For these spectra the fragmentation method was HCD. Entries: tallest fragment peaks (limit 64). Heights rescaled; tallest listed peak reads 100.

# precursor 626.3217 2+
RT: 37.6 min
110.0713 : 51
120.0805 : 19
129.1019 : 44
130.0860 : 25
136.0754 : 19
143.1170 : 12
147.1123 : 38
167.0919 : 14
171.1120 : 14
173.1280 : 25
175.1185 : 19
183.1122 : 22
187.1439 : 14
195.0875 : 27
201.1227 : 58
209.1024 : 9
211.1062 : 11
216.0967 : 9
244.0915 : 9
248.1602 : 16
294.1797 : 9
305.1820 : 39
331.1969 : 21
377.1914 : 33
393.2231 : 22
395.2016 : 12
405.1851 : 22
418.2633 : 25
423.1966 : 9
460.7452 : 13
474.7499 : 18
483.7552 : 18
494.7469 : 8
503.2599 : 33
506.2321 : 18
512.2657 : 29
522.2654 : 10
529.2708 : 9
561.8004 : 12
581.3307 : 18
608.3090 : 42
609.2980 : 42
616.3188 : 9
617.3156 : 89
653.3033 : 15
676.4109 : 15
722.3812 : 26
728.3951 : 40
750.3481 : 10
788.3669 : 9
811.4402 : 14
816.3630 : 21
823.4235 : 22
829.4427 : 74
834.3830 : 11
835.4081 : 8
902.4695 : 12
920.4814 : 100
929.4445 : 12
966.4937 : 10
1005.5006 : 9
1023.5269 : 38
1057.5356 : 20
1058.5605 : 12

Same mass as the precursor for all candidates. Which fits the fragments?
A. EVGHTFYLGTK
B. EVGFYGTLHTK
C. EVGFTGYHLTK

A, peptide EVGHTFYLGTK. Matched b and y ions: 14 for A, 8 for B and 7 for C.

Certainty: very high
Assignments: 110.0713 = imm. H; 120.0805 = imm. F; 129.1019 = y1-18; 130.0860 = y1-17; 136.0754 = imm. Y; 143.1170 = int LG-28; 147.1123 = y1; 167.0919 = int GH-28; 171.1120 = int LG; 195.0875 = int GH; 201.1227 = a2; 211.1062 = b2-18; 248.1602 = y2; 305.1820 = y3; 395.2016 = a4; 405.1851 = b4-18; 418.2633 = y4; 423.1966 = b4; 474.7499 = y8-18^2; 483.7552 = y8^2; 503.2599 = y9-18^2; 506.2321 = b5-18; 512.2657 = y9^2; 561.8004 = y10^2; 581.3307 = y5; 617.3156 = p-18^2; 653.3033 = b6-18; 728.3951 = y6; 811.4402 = y7-18; 816.3630 = b7-18; 829.4427 = y7; 834.3830 = b7; 929.4445 = b8-18; 966.4937 = y8; 1005.5006 = y9-18; 1023.5269 = y9